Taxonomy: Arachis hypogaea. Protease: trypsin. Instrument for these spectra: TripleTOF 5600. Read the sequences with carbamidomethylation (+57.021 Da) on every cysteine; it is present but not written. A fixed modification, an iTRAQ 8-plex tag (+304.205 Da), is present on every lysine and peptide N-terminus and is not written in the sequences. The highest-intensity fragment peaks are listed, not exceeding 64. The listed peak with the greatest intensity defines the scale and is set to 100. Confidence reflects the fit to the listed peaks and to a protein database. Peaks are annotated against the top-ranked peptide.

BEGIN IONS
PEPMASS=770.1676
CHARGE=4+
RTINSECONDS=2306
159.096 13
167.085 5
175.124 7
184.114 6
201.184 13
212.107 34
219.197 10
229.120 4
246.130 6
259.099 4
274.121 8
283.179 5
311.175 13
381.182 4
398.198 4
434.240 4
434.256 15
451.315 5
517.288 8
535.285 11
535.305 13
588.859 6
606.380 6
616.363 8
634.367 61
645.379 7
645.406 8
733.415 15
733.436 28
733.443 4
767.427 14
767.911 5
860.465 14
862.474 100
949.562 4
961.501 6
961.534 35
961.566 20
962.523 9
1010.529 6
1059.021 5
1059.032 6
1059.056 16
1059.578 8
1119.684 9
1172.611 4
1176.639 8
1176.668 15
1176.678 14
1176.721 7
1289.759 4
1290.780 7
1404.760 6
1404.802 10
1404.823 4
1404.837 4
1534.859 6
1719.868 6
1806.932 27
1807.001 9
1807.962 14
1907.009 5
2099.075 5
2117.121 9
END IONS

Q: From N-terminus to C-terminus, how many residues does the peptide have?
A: Residues: 22.

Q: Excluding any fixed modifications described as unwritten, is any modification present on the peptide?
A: No reportable modification.

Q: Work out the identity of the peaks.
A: 949.562 -> y5; 1119.684 -> y7 +GL; 1176.721 -> y8 +G; 588.859 -> y8(2+); 1289.759 -> y9 +I; 645.406 -> y9(2+); 1404.802 -> y10 +D; 767.427 -> y11(2+) +E; 860.465 -> y12(2+) +W; 1806.932 -> y13 +S; 1010.529 -> y15(2+) +NV; 2117.121 -> y16 +P; 1059.056 -> y16(2+); 434.256 -> b1 +E; 535.305 -> b2 +T; 634.367 -> b3 +V; 733.443 -> b4 +V; 862.474 -> b5 +E; 961.566 -> b6 +V; 517.288 -> b2-18; 616.363 -> b3-18; 606.380 -> a3

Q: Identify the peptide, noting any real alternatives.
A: ETVVEVPNVSWEDIGGLENVKR (prob. 0.99)

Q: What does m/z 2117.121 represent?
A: mz=2117.121; ion=y16; description=the last 16 residues (PNVSWEDIGGLENVKR), charge 1+

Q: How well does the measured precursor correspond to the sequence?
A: Referenced to the computed m/z of 770.1736, the error is -7.8 ppm.